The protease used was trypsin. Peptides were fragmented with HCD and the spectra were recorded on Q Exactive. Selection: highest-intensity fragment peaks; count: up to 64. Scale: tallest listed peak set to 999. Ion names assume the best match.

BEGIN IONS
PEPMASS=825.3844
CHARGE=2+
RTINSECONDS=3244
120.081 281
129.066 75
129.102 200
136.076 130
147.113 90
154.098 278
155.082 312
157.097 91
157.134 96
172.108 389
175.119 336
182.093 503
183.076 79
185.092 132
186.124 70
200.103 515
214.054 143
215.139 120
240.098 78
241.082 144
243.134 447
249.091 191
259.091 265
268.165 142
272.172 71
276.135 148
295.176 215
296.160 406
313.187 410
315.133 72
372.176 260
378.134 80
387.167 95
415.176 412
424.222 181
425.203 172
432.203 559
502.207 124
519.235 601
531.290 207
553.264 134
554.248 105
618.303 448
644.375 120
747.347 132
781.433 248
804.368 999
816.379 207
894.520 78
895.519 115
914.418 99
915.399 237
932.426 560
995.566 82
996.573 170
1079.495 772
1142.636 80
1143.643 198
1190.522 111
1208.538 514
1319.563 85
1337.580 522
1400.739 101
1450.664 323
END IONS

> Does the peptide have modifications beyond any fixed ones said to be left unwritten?
Yes. To report: carbamidomethylation on C13.

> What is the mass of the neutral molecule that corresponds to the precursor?
1648.754 Da. Working: subtract the proton mass 1.00728 from the m/z, then multiply by 2.

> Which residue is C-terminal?
The residue is arginine (R).

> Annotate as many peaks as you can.
175.119 y1 +R
432.203 y3 +PC(cam)
519.235 y4 +S
618.303 y5 +V
747.347 y6 +E
804.368 y7 +G
932.426 y8 +Q
1079.495 y9 +F
1208.538 y10 +E
1337.580 y11 +E
1450.664 y12 +L
200.103 b2 +QA
313.187 b3 +L
415.176 y3-NH3
502.207 y4-NH3
914.418 y8-H2O
915.399 y8-NH3
1190.522 y10-H2O
1319.563 y11-H2O
182.093 b2-H2O
183.076 b2-NH3
295.176 b3-H2O
296.160 b3-NH3
424.222 b4-H2O
425.203 b4-NH3
553.264 b5-H2O
554.248 b5-NH3
172.108 a2
816.379 precursor-H2O 2+
157.097 int SP-CO
185.092 int SP
215.139 int LE-CO
241.082 int EE-H2O
243.134 int LE
259.091 int EE
276.135 int FQ
315.133 int QGE
372.176 int LEE
120.081 imm F

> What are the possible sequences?
QALEEFQGEVSPC(cam)R
Chance of being right: 99%

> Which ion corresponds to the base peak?
m/z 804.368 is identified as y7, representing the last 7 residues (GEVSPCR), charge 1+.

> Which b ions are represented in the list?
b2 and b3.

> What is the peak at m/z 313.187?
Identity of m/z 313.187: b3 - the first 3 residues (QAL), charge 1+.